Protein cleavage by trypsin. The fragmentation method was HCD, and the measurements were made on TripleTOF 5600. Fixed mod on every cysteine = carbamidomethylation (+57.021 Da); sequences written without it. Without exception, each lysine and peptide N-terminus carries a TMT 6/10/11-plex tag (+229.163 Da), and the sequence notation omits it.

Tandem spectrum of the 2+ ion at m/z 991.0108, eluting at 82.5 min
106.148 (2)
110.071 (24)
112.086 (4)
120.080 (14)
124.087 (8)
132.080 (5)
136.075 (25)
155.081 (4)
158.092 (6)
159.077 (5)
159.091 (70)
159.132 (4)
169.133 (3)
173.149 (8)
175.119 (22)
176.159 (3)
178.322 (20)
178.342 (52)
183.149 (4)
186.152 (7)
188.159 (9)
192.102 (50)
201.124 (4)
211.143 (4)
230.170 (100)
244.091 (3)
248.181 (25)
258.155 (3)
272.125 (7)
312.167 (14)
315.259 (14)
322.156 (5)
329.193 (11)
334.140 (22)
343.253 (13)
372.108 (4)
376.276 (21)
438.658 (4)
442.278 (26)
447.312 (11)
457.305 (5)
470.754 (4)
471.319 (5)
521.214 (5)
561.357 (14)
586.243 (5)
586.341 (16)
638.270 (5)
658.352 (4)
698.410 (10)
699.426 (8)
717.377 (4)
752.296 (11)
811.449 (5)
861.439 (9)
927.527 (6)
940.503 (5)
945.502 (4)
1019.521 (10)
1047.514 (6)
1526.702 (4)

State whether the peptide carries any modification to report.
No modifications to list.

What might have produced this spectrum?
IQDMSGWYLTDLPGR, probability 99%

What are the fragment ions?
m/z 112.086: Imm-R-NH3
m/z 136.075: Imm-Y
m/z 158.092: y1-NH3
m/z 159.091: Imm-W
m/z 175.119: y1
m/z 230.170: cleaved tag
m/z 312.167: y3-NH3
m/z 315.259: a1
m/z 329.193: y3
m/z 343.253: b1
m/z 442.278: y4
m/z 471.319: b2
m/z 586.341: b3
m/z 658.352: y6
m/z 717.377: b4
m/z 861.439: b6
m/z 1019.521: a7
m/z 1047.514: b7

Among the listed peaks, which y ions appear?
y1, y3, y4 and y6.

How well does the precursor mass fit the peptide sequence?
Referenced to the computed m/z of 991.0062, the error is +4.7 ppm.

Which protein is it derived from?
Laminin subunit alpha-2 (LAMA2, P24043), residues 537 to 551.

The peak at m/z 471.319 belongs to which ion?
Ion b2 is the peak at m/z 471.319: the first 2 residues (IQ), charge 1+.